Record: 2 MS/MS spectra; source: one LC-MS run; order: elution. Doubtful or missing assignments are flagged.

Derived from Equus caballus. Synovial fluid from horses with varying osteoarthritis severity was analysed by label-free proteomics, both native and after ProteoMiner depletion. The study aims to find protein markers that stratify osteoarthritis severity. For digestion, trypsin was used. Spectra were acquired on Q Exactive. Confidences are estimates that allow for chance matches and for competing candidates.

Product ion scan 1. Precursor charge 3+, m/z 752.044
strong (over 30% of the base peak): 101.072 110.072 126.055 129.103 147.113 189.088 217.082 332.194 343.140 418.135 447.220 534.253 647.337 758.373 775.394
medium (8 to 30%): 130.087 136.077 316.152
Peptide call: SEVQVHSGSLQNNVQLSN[Deamidated]GQK, probability 90%
Chemical formula: C92H152N30O36
What each peak is:
101.072 imm(Q)
110.072 imm(H)
129.103 y1-H2O
130.087 y1-NH3
147.113 y1
189.088 a2
217.082 b2
316.152 b3
332.194 y3
447.220 y4
534.253 y5
647.337 y6
758.373 y7-NH3
775.394 y7

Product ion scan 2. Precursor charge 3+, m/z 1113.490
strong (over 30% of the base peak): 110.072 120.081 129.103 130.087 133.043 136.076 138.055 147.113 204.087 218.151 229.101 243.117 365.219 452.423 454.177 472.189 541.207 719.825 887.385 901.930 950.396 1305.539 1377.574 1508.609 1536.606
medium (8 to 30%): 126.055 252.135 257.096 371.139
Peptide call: C[Pyro-carbamidomethyl]INTSPGFRC[Carbamidomethyl]EAC[Carbamidomethyl]PPGYSGPTHEGVGMAFAK, probability 40%
What each peak is:
110.072 imm(H)
120.081 imm(F)
129.103 y1-H2O
130.087 y1-NH3
133.043 imm(C(cam))
136.076 imm(Y)
147.113 y1
218.151 y2
229.101 a2
252.135 internal-PPG
257.096 b2
365.219 y3
371.139 b3
454.177 b4-H2O
472.189 b4
541.207 b5-H2O
901.930 y18^2+
1305.539 b11
1377.574 b26-H2O^2+
1508.609 a13
1536.606 b13